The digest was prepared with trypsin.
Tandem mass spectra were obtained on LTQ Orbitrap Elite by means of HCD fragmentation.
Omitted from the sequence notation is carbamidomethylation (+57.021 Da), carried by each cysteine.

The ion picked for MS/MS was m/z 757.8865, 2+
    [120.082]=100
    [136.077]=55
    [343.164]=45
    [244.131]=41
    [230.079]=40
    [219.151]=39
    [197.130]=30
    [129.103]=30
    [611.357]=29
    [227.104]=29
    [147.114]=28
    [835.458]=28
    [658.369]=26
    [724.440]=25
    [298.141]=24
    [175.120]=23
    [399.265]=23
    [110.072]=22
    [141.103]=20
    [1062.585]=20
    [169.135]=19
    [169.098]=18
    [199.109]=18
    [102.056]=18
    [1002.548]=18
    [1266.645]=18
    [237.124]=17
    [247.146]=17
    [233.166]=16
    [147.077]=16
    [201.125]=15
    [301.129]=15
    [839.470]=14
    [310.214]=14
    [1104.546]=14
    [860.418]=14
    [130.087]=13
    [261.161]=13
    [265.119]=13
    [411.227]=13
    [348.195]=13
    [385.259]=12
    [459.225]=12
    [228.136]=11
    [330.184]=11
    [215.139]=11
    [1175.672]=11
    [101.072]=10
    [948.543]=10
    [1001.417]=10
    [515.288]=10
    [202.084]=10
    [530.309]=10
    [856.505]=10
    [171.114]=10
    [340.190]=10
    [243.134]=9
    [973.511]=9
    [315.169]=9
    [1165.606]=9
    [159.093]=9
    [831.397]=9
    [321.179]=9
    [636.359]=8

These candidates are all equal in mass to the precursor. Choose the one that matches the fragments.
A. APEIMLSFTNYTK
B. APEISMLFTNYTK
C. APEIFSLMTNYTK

Result: A, APEIMLSFTNYTK. Matching the b and y ions to the spectrum gives 7 for A, 5 for B and 5 for C.

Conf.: very high, 99%
Fragment annotation:
- 102.056: immonium E
- 120.082: immonium F
- 129.103: y1-H2O+
- 130.087: y1-NH3+
- 136.077: immonium Y
- 141.103: a2+
- 147.114: y1+
- 169.098: b2+
- 298.141: b3+
- 330.184: int(LSF-H2O)
- 340.190: int(PEI)
- 348.195: int(LSF)
- 411.227: b4+
- 860.418: y7+
- 973.511: y8+
- 1104.546: b10+